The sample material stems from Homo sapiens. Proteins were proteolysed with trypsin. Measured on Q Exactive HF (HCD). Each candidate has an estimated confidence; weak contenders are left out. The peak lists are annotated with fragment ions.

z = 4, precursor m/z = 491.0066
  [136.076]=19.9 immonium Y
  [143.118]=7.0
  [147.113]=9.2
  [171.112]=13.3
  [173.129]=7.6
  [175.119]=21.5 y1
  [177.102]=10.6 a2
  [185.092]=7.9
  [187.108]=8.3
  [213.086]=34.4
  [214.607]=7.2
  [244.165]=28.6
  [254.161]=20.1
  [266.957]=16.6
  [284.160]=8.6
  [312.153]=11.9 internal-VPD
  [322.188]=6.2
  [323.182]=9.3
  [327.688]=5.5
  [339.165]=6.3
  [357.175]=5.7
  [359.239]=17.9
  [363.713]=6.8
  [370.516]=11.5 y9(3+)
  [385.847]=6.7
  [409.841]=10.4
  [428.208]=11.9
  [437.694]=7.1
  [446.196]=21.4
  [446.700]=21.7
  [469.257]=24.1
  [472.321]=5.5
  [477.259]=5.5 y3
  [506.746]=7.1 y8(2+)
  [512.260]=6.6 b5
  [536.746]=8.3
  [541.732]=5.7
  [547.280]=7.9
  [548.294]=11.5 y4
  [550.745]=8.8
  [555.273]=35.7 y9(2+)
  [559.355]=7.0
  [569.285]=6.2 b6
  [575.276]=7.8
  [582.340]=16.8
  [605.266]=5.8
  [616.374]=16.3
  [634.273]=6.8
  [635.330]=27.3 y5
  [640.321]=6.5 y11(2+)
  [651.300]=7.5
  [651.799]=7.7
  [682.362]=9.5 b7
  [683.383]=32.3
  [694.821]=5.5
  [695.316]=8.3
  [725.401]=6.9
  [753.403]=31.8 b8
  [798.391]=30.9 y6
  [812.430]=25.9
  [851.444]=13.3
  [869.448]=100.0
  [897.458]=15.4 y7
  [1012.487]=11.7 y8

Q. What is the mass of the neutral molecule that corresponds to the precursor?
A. The calculation (m/z − 1.00728) × 4 returns 1959.997 Da.

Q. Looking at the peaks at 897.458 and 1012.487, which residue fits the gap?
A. The step is 115.029; aspartate (D) has residue mass 115.027 and matches it.

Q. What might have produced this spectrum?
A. GFGHIGIAVPDVYSAC[Propionamide]KR (confidence 99%)
Apparently also in the isolation window: IGETIFFR (2+, m/z 491.77): 171.112 is b2, 322.188 is y2, 469.257 is y3, 582.340 is y4, 683.383 is y5, 812.430 is y6, 869.448 is y7